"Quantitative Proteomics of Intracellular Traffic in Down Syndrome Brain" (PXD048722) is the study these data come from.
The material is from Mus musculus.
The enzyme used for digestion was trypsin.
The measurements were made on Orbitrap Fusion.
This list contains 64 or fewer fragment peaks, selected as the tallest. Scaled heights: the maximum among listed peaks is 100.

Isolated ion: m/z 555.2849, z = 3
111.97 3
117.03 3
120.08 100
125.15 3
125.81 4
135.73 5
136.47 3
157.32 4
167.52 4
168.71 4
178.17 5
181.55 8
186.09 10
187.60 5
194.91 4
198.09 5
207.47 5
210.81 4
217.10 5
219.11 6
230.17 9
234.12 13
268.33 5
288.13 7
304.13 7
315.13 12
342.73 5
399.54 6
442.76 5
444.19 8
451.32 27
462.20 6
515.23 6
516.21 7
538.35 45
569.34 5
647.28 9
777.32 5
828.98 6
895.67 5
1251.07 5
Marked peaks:
* 451.32 = y1
* 538.35 = y2
* 315.13 = b3
* 462.20 = b4
* 647.28 = b6
* 444.19 = b4-18
* 515.23 = b5-18
* 516.21 = b5-17
* 777.32 = b7-17
* 186.09 = internal AN
* 219.11 = internal AF
* 120.08 = Imm-F
Interpretation: QDAFANFANFSK(+304.21), 90%
Monoisotopic mass: 1662.8327 Da; Precursor error: +0.1 ppm; Matched intensity: 62%; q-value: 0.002; Organism: Mus musculus; Residues whose order the peaks leave open: Q1-A3, A5-N6, F7-F10